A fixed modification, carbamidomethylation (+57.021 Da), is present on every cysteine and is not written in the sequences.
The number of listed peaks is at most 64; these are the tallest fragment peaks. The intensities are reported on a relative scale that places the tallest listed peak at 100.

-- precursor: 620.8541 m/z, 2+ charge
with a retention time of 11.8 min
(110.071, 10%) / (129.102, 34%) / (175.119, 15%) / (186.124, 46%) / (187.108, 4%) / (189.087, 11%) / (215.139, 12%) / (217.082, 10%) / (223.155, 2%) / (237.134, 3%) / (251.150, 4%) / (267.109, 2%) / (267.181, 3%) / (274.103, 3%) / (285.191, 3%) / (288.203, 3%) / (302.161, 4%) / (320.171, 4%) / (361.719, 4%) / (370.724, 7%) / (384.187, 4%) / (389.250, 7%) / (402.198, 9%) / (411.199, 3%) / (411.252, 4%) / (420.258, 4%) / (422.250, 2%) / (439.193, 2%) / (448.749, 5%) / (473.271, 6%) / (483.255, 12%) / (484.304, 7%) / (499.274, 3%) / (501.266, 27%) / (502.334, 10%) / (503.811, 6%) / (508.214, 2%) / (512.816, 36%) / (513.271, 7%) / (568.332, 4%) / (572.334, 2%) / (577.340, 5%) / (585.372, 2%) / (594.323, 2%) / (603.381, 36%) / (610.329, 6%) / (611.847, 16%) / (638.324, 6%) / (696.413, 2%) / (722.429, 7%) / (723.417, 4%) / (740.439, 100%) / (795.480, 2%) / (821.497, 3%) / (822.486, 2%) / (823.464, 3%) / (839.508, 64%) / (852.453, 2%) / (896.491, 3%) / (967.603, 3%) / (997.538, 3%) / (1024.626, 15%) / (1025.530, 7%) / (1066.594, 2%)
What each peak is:
y1 175.119
y2 288.203
y3 389.250
y4 502.334
y5 603.381
y6 740.439
y6++ 370.724
y7 839.508
y7++ 420.258
y8 967.603
y8++ 484.304
y9 1024.626
y9++ 512.816
y10++ 577.340
b2 217.082
b3 274.103
b4 402.198
b5 501.266
b6 638.324
b8 852.453
b10 1066.594
y5-H2O 585.372
y6-H2O 722.429
y6-NH3 723.417
y6-H2O++ 361.719
y7-H2O 821.497
y7-NH3 822.486
y7-H2O++ 411.252
y9-H2O++ 503.811
y10-H2O++ 568.332
b4-H2O 384.187
b5-H2O 483.255
a2 189.087
a5 473.271
a6 610.329
precursor-H2O++ 611.847
GK internal 186.124
TL internal 215.139
VH internal 237.134
GKV internal 285.191
GKVH internal 422.250
immonium H 110.071
Potential peptides:
- SEGKVHTLTLR [0.99]
Modifications: none; Chemical formula: C53H93N17O17; Precursor mass error: +0.1 ppm; Intensity explained: 84%; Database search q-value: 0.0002; Taxon: Homo sapiens; Residues whose order the peaks leave open: none

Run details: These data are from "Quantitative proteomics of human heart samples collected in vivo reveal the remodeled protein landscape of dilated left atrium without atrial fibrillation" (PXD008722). organism=Homo sapiens. Sample details: material: right atrium biopsy; clinical group: mitral valve regurgitation; fraction: 9. The peptides result from digestion with trypsin. Acquired on Q Exactive with HCD.